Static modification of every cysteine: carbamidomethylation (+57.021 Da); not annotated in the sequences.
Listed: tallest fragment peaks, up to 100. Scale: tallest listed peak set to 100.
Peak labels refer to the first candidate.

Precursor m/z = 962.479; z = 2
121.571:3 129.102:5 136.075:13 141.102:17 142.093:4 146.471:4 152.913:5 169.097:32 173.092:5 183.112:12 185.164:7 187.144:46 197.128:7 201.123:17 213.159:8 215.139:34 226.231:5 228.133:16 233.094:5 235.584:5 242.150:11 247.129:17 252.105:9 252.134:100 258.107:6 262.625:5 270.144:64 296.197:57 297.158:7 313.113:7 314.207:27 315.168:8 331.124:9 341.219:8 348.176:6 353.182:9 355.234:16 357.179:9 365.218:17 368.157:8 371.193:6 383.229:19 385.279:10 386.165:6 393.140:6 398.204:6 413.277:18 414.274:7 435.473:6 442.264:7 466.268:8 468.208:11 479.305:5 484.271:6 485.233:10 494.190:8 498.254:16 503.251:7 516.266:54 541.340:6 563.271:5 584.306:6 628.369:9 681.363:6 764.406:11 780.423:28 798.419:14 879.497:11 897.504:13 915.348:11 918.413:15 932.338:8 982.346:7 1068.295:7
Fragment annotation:
| m/z | ion |
|---|---|
| 136.075 | imm(Y) |
| 183.112 | b(2)-H2O |
| 201.123 | b(2) |
| 247.129 | y(2) |
| 252.134 | internal TPA-H2O |
| 270.144 | internal TPA |
| 296.197 | b(3)-H2O |
| 297.158 | internal VQS-H2O |
| 313.113 | internal NDT-H2O |
| 314.207 | b(3) |
| 315.168 | internal VQS |
| 331.124 | internal NDT |
| 341.219 | internal IVQ |
| 348.176 | y(3) |
| 371.193 | internal TPAT |
| 383.229 | internal PATI |
| 385.279 | a(4) |
| 393.140 | internal YND |
| 413.277 | b(4) |
| 442.264 | internal TIVQ |
| 494.190 | internal YNDT |
| 498.254 | y(5)-H2O |
| 516.266 | y(5) |
| 541.340 | b(5) |
| 628.369 | b(6) |
| 897.504 | b(9)-H2O |
Assignment: VTIVQSSTVYNDTPATID (65%); VTIVQSSTVYNDTPATLD (25%)
I/L variants: identical fragment masses.
Observed mass: 1922.943 Da

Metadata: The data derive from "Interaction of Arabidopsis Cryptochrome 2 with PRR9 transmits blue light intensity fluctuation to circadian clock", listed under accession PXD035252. The sample derives from Arabidopsis thaliana. Sample details: genotype: PRR9:PRR9-GFP transgenic; material: seedlings; treatment: blue light 40 µmol m-2 s-1; time: 5 h blue light from ZT0 (ZT5); medium: MS medium with 3% sucrose; extract: GFP-Trap immunoprecipitation of PRR9-GFP, on-bead trypsin digest. Protease used: trypsin. For these measurements the instrument was Orbitrap Fusion Lumos and fragmentation was done by HCD.